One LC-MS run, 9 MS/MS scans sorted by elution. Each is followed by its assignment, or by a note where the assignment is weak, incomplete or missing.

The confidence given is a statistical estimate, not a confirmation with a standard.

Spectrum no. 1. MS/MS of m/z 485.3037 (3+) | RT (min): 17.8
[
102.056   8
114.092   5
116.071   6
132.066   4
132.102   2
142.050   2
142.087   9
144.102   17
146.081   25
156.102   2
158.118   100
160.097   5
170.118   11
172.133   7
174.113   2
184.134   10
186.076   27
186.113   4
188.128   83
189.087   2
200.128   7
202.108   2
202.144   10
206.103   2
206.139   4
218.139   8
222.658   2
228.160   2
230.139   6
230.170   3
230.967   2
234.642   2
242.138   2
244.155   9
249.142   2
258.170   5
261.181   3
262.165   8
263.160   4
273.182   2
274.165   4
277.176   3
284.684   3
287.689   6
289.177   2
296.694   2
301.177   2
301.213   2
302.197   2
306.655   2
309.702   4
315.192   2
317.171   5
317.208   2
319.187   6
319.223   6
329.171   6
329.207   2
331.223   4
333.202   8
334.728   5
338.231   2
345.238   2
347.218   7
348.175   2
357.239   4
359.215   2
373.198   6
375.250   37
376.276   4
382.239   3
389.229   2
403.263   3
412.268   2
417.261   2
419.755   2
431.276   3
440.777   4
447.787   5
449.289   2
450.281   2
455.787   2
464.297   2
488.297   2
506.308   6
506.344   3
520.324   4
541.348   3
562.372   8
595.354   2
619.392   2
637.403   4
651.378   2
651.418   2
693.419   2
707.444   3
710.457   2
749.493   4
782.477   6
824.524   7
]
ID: not identified
Observed mass: 1452.889 Da

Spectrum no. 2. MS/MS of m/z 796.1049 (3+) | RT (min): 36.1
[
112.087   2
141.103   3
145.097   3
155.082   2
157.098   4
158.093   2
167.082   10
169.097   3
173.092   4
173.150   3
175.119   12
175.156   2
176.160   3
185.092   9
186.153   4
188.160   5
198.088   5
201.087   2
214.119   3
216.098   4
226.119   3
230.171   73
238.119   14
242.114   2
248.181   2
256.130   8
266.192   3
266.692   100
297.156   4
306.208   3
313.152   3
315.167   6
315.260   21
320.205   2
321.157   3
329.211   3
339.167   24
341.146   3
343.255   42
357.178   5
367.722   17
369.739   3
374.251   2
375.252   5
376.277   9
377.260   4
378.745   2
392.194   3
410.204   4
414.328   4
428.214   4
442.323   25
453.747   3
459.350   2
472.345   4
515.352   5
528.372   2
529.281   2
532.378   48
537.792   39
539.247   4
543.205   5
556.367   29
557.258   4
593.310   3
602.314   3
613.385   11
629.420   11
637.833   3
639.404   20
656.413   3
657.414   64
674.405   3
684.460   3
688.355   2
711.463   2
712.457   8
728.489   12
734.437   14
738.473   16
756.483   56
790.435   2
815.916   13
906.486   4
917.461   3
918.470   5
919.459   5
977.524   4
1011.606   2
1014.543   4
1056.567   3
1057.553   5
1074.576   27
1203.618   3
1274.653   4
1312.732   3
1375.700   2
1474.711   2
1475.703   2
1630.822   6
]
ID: [TMT6plex]-LVNTVPSATAEPAGDSDK[TMT6plex]R (firm, 99%)
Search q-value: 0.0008
Observed mass: 2385.293 Da
Identified fragments:
- 112.09: imm(R-NH3)
- 141.10: internal PA-CO
- 145.10: internal AT-CO
- 155.08: internal AT-H2O
- 157.10: internal PS-CO
- 158.09: y1-NH3
- 167.08: internal PS-H2O
- 169.10: internal PA
- 173.09: internal AT
- 175.12: y1
- 185.09: internal PS
- 198.09: internal NT-H2O
- 201.09: internal AE
- 214.12: internal VN
- 216.10: internal NT
- 226.12: internal PAG
- 230.17: tag ion
- 238.12: internal PSA-H2O
- 256.13: internal PSA
- 266.69: y2^2+
- 297.16: internal VNT-H2O
- 315.17: internal VNT
- 315.26: a1
- 341.15: internal PAGD
- 343.26: b1
- 357.18: internal PSAT
- 367.72: y4^2+
- 414.33: a2
- 428.21: internal PSATA
- 442.32: b2
- 453.75: y6^2+
- 515.35: y2-NH3
- 528.37: a3
- 529.28: y8-NH3^2+
- 532.38: y2
- 537.79: y8^2+
- 543.21: internal PAGDSD
- 556.37: b3
- 557.26: internal PSATAE
- 593.31: y9-H2O^2+
- 602.31: y9^2+
- 629.42: a4
- 637.83: y10^2+
- 639.40: b4-H2O
- 657.41: b4
- 688.36: y11^2+
- 728.49: a5
- 734.44: y4
- 738.47: b5-H2O
- 756.48: b5
- 790.44: p-NH3^3+
- 815.92: y14^2+
- 906.49: y6
- 977.52: y7
- 1011.61: b8
- 1056.57: y8-H2O
- 1057.55: y8-NH3
- 1074.58: y8
- 1203.62: y9
- 1274.65: y10
- 1312.73: b11
- 1375.70: y11
- 1630.82: y14

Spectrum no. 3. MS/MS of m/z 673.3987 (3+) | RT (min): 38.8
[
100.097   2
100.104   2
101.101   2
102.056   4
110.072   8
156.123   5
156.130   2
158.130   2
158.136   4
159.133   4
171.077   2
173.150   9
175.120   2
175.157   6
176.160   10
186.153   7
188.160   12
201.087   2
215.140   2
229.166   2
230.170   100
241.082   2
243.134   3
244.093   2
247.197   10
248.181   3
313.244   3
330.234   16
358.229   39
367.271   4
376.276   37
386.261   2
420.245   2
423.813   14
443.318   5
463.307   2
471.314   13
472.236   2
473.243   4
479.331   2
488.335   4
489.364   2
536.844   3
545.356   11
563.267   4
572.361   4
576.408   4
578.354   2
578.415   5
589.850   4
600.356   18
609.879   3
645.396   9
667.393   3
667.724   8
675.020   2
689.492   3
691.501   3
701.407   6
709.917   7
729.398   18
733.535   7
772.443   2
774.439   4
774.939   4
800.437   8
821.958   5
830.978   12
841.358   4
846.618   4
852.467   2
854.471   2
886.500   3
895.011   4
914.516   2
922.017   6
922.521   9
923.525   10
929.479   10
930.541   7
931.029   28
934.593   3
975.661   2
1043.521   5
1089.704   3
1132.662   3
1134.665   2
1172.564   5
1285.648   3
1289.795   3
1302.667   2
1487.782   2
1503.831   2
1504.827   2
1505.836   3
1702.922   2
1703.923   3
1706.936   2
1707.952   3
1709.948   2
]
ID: [TMT6plex]-QLEEAENELK[TMT6plex]K[TMT6plex] (firm, 99%)
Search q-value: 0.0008
Observed mass: 2017.174 Da
Identified fragments:
- 102.06: imm(E)
- 201.09: internal EA
- 215.14: internal LE-CO
- 230.17: tag ion
- 243.13: internal LE
- 244.09: internal EN
- 330.23: a1
- 358.23: b1
- 367.27: y2^2+
- 376.28: y1
- 423.81: y3^2+
- 443.32: a2
- 471.31: b2
- 479.33: y4-H2O^2+
- 488.34: y4^2+
- 536.84: y5-NH3^2+
- 545.36: y5^2+
- 572.36: a3
- 600.36: b3
- 609.88: y6^2+
- 645.40: y7^2+
- 667.39: p-H2O^3+
- 667.72: p-NH3^3+
- 701.41: y8-NH3^2+
- 709.92: y8^2+
- 729.40: b4
- 733.54: y2
- 772.44: a5
- 774.44: y9^2+
- 774.94: y9^2+ isotope
- 800.44: b5
- 821.96: b10^2+
- 830.98: y10^2+
- 846.62: y3
- 929.48: b6
- 975.66: y4
- 1043.52: b7
- 1089.70: y5
- 1172.56: b8
- 1285.65: b9
- 1289.80: y7

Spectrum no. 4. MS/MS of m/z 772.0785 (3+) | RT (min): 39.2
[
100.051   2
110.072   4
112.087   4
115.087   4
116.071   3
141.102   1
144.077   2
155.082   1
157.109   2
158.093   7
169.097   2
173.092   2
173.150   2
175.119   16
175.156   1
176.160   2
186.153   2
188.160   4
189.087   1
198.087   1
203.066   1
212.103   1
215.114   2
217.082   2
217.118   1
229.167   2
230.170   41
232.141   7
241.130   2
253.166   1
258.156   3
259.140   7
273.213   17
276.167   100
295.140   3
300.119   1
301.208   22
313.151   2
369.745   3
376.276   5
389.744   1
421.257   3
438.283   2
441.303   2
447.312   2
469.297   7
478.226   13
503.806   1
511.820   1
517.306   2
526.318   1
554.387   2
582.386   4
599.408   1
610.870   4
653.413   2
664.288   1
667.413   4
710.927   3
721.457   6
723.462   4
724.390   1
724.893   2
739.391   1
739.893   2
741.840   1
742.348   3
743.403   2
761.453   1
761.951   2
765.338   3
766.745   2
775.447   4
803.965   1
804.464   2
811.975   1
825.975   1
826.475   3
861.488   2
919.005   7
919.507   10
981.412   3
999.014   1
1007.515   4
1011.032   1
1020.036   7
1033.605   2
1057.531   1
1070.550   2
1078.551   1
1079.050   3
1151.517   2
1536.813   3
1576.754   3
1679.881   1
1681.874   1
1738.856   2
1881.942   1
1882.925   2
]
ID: [TMT6plex]-APAIRPGGTLGLSETADSDTR (firm, 99%)
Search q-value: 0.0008
Observed mass: 2313.214 Da
Identified fragments:
- 112.09: imm(R-NH3)
- 141.10: internal PA-CO
- 155.08: internal PG
- 157.11: y1-H2O
- 158.09: y1-NH3
- 169.10: internal PA
- 173.09: internal TA
- 175.12: y1
- 189.09: internal SE-CO
- 203.07: internal DS
- 212.10: internal PGG
- 217.08: internal SE
- 230.17: tag ion
- 258.16: y2-H2O
- 259.14: y2-NH3
- 273.21: a1
- 276.17: y2
- 301.21: b1
- 313.15: internal PGGT
- 369.75: b5^2+
- 438.28: internal PAIR
- 441.30: a3
- 469.30: b3
- 478.23: y4
- 517.31: b9-NH3^2+
- 554.39: a4
- 582.39: b4
- 610.87: b11^2+
- 664.29: y6
- 667.41: b12^2+
- 710.93: b13^2+
- 721.46: b5-NH3
- 765.34: y7
- 775.45: b14^2+
- 825.98: b15^2+
- 826.48: b15^2+ isotope
- 861.49: b16^2+
- 919.01: b17^2+
- 919.51: b17^2+ isotope
- 981.41: y9
- 1007.52: y20^2+
- 1011.03: b19-H2O^2+
- 1020.04: b19^2+
- 1033.61: b9-NH3
- 1070.55: b20^2+
- 1151.52: y11
- 1576.75: y16

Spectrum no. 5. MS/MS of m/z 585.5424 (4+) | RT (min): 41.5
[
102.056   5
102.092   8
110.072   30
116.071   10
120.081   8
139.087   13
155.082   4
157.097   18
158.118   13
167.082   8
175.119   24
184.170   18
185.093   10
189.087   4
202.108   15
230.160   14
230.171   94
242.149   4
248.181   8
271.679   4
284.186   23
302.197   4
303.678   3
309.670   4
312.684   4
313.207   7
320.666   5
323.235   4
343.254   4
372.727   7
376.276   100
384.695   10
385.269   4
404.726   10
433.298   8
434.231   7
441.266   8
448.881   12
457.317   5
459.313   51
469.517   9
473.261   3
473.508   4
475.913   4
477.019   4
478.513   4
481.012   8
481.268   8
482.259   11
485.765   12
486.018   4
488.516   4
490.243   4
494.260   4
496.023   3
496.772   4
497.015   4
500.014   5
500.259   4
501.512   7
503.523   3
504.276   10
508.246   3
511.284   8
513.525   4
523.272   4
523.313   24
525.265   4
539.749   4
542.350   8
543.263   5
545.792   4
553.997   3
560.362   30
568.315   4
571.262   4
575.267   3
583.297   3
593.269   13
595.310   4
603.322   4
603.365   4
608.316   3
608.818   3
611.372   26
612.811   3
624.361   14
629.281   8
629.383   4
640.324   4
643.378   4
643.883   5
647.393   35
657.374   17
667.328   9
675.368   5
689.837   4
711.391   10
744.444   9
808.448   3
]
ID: no reliable match
Observed mass: 2338.140 Da

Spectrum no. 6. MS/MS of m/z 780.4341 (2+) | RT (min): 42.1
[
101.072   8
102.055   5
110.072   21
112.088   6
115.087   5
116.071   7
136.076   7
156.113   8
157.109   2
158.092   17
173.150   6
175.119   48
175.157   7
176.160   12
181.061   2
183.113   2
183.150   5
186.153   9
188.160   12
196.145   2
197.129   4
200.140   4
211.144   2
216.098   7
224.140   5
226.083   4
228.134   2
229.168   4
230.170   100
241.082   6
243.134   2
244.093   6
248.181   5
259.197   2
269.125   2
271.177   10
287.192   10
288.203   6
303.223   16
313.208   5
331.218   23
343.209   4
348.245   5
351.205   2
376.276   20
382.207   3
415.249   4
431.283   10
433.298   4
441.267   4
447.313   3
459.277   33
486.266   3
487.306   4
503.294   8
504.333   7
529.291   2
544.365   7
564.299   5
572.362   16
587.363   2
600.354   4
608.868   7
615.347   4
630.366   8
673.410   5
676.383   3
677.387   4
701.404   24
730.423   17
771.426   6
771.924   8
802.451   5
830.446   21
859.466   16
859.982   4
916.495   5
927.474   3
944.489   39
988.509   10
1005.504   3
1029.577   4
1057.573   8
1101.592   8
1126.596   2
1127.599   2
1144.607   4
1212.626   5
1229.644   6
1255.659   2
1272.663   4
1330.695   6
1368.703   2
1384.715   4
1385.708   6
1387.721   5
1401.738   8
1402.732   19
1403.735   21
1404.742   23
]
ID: [TMT6plex]-TQLEENISQLR (firm, 99%)
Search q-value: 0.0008
Observed mass: 1558.854 Da
Identified fragments:
- 101.07: imm(Q)
- 102.06: imm(E)
- 112.09: imm(R-NH3)
- 157.11: y1-H2O
- 158.09: y1-NH3
- 175.12: y1
- 200.14: internal NI-CO
- 216.10: internal SQ
- 226.08: internal EN-H2O
- 228.13: internal NI
- 230.17: tag ion
- 243.13: internal LE
- 244.09: internal EN
- 271.18: y2-NH3
- 288.20: y2
- 303.22: a1
- 331.22: b1
- 431.28: a2
- 441.27: b2-H2O
- 459.28: b2
- 486.27: y4-NH3
- 503.29: y4
- 544.37: a3
- 572.36: b3
- 673.41: a4
- 701.40: b4
- 730.42: y6
- 771.43: p-H2O^2+
- 771.92: p-NH3^2+
- 802.45: a5
- 830.45: b5
- 859.47: y7
- 916.50: a6
- 944.49: b6
- 988.51: y8
- 1029.58: a7
- 1057.57: b7
- 1101.59: y9
- 1126.60: b8-H2O
- 1127.60: b8-H2O isotope
- 1144.61: b8
- 1212.63: y10-NH3
- 1229.64: y10
- 1272.66: b9

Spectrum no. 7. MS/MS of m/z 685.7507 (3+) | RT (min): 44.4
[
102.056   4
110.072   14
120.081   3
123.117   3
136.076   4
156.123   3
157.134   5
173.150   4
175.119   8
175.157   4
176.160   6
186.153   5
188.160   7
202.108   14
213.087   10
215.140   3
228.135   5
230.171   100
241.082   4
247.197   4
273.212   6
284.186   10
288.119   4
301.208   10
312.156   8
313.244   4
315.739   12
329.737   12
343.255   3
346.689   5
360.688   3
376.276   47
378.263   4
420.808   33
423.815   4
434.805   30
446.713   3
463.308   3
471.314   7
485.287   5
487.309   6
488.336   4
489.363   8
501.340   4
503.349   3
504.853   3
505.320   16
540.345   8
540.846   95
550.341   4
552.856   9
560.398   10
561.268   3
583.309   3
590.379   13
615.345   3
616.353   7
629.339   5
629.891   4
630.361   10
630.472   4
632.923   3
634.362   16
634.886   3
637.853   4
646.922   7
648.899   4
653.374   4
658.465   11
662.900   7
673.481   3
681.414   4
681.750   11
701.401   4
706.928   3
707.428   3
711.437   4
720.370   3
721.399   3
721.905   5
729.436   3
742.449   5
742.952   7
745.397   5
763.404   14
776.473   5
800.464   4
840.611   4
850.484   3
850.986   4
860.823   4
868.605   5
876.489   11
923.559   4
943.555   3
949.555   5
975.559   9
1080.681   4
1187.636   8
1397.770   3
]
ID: [TMT6plex]-AK[TMT6plex]PLPDVLEEEK[TMT6plex] (firm, 99%)
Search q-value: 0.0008
Observed mass: 2054.230 Da
Identified fragments:
- 102.06: imm(E)
- 213.09: internal PD
- 230.17: tag ion
- 273.21: a1
- 301.21: b1
- 312.16: internal PDV
- 329.74: b2^2+
- 376.28: y1
- 378.26: b3^2+
- 434.81: b4^2+
- 487.31: y2-H2O
- 505.32: y2
- 540.85: b6^2+
- 590.38: b7^2+
- 616.35: y3-H2O
- 630.47: a2
- 634.36: y3
- 646.92: b8^2+
- 658.47: b2
- 711.44: b9^2+
- 745.40: y4-H2O
- 763.40: y4
- 840.61: a4
- 868.61: b4
- 876.49: y5
- 975.56: y6
- 1080.68: b6
- 1187.64: y8
- 1397.77: y10

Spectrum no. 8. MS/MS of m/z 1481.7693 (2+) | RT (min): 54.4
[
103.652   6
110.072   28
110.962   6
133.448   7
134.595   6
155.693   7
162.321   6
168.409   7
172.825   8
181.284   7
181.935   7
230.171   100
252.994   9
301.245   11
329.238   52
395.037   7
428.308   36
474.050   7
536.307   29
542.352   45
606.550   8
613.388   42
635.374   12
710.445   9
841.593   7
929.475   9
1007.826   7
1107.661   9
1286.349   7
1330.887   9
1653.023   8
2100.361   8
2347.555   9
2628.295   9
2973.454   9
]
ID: [TMT6plex]-VVNAPIFHVNSDDPEAVMYVC[Carbamidomethyl]K[TMT6plex] (good, 90%)
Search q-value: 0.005
Observed mass: 2961.524 Da
Identified fragments:
- 110.07: imm(H)
- 230.17: tag ion
- 301.25: a1
- 329.24: b1
- 428.31: b2
- 536.31: y2
- 542.35: b3
- 613.39: b4
- 635.37: y3
- 710.45: b5
- 929.48: y5
- 1107.66: b8

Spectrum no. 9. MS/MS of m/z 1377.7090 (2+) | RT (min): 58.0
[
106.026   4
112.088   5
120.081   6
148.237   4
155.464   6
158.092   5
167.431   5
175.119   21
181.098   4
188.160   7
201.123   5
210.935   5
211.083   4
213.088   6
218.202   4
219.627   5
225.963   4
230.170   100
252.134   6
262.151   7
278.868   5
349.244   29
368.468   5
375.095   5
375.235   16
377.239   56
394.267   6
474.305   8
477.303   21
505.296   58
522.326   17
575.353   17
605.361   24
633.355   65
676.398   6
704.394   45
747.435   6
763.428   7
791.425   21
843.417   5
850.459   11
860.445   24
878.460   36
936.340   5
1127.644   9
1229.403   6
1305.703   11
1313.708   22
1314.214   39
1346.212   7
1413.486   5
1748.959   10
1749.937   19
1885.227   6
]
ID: [TMT6plex]-FQQASSPM[Oxidation]ALQELM[Oxidation]EQVTVLSR (firm, 99%)
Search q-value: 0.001
Observed mass: 2753.403 Da
Identified fragments:
- 112.09: imm(R-NH3)
- 120.08: imm(F)
- 158.09: y1-NH3
- 175.12: y1
- 201.12: internal VT
- 230.17: tag ion
- 262.15: y2
- 349.24: a1
- 375.24: y3
- 377.24: b1
- 474.31: y4
- 477.30: a2
- 505.30: b2
- 575.35: y5
- 605.36: a3
- 633.36: b3
- 676.40: a4
- 704.39: b4
- 763.43: a5
- 791.43: b5
- 850.46: a6
- 860.45: b6-H2O
- 878.46: b6
- 1127.64: y10-CH4SO

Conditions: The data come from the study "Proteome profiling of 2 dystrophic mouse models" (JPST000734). Source species: Mus musculus. The proteins had been digested by trypsin. The instrument was Q Exactive, and the fragmentation method was HCD.